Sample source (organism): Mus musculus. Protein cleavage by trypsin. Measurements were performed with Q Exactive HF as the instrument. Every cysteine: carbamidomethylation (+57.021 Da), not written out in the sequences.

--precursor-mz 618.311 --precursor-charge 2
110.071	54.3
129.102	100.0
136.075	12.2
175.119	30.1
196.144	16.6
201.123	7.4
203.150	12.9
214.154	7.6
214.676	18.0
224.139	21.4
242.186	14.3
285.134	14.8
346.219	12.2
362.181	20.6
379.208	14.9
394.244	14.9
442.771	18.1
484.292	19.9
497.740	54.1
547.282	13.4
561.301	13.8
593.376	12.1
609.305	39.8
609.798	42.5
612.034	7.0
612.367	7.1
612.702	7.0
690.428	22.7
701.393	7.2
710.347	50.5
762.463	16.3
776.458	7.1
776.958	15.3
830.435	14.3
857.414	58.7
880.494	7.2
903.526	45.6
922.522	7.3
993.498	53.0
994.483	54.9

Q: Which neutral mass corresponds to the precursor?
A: M = (m/z − 1.00728) × 2 = 1234.607 Da.

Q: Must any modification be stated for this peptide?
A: No modifications to list.

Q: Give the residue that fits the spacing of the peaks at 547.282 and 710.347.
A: Gap of 163.065 observed, consistent with residue mass 163.063 for tyrosine (Y).

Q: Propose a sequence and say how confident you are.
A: QLHFYTEAAR
Reliability: 0.99
Other contenders: none

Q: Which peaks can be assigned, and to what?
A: immonium H 110.071; immonium Y 136.075; y1 175.119; a2 214.154; b2-H2O 224.139; internal HF 285.134; b3-NH3 362.181; b3 379.208; y8^2 497.740; y5 547.282; parent-H2O^2 609.305; parent-NH3^2 609.798; y6 710.347; y7 857.414

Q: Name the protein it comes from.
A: Coiled-coil and C2 domain-containing protein 1A (Cc2d1a, Q8K1A6), residues 904 to 913.